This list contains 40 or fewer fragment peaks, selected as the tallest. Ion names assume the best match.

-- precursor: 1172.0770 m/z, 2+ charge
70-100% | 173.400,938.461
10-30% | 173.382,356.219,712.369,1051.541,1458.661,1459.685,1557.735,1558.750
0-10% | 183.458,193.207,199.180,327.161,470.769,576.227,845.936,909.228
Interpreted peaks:
- y6, 712.369
- y8, 938.461
- y9, 1051.541
- y12, 1458.661
- y13, 1557.735
- b3, 356.219
- a2, 199.180
- y13 isotope, 1558.750
Proposed peptide: IIELMDAVDEYIPEPDRPLD (very likely, 90%)
Mods: none | Elemental formula: C104H163N23O36S | Calculated monoisotopic mass: 2342.1352 Da | Precursor mass error: +1.8 ppm | Intensity explained: 48% | Backbone bonds with an ion: 6 of 19 | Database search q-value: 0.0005 | Peptide ends: one end was not made by the enzyme | Stretches of unproven order: I1-E3, L4-A7, D9-Y11, P13-E14, P15-D20

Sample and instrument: Derived from Ferrimicrobium acidiphilum DSM 19497. Sample conditions: run type: fraction series; strain: DSM 19497; material: cells; fraction: basic reverse phase fraction 09. Proteolytic enzyme: trypsin. Spectra were acquired by HCD fragmentation; the instrument was Orbitrap Fusion.